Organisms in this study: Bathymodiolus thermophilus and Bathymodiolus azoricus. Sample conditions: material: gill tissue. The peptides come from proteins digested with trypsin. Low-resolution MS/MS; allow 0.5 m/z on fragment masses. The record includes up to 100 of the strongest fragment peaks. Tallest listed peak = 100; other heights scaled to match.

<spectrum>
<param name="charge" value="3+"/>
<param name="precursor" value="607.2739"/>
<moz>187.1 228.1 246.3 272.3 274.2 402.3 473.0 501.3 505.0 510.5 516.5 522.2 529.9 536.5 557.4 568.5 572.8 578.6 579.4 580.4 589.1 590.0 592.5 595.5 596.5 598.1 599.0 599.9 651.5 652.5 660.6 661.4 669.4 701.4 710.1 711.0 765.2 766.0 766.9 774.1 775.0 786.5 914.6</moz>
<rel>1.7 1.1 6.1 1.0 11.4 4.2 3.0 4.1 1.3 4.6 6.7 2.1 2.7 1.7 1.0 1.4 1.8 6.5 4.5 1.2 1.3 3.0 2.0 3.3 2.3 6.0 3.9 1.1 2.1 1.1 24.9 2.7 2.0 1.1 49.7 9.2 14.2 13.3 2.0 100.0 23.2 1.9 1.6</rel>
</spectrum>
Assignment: SWQVNFNSANDTSGHR 0.99
Mods: none
Theoretical neutral mass: 1818.8034 Da
Precursor error: -1.9 ppm
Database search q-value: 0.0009
Observed mass: 1818.800 Da
Peak identities: a2+ 246.3; b2+ 274.2; b3+ 402.3; y9++ 473.0; b4+ 501.3; y14+++ 516.5; y10++ 529.9; y15+++ 578.6; y12-H2O++ 651.5; y12++ 660.6; y13++ 710.1; y14-H2O++ or y14-NH3++ 765.2; y14++ 774.1